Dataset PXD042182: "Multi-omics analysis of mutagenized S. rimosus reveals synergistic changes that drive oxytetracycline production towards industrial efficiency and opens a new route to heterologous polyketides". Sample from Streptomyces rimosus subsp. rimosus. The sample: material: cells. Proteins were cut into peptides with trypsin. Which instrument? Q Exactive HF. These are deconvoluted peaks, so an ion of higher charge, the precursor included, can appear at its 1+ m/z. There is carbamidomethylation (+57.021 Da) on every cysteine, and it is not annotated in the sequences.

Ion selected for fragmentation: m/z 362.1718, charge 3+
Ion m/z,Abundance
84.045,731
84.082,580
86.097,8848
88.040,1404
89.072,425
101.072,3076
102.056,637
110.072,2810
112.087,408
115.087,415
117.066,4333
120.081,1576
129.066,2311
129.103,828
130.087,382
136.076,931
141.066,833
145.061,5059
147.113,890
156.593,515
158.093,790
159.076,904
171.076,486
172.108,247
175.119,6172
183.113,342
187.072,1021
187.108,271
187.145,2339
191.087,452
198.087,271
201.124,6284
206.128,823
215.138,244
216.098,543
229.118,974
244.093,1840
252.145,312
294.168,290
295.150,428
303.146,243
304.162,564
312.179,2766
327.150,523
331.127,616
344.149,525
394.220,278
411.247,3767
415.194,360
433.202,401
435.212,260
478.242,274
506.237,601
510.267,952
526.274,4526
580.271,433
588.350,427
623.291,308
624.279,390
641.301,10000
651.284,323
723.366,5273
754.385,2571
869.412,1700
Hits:
1. SGADIDDVHR, probability 0.99
Explained intensity: 77%
Protein match: Pyruvate kinase (pyk2, A0ABY3Z8J8)
Taxon: Streptomyces rimosus
Stretches of unproven order: S1-G2
Explained peaks: 86.097: Imm-L/I; 88.040: Imm-D; 101.072: int. GA-28; 110.072: Imm-H; 112.087: Imm-R-17; 117.066: a2; 129.066: int. GA; 145.061: b2; 156.593: y2^2+; 158.093: y1-17; 159.076: int. AD-28; 175.119: y1; 187.072: int. AD; 198.087: b3-18; 201.124: int. DI-28; 206.128: y3^2+; 216.098: b3; 229.118: int. DI; 244.093: int. GAD; 294.168: y2-18; 295.150: y2-17; 312.179: y2; 331.127: b4; 344.149: int. DID; 394.220: y3-17; 411.247: y3; 435.212: y7^2+; 526.274: y4; 623.291: y5-18; 624.279: y5-17; 641.301: y5; 754.385: y6; 869.412: y7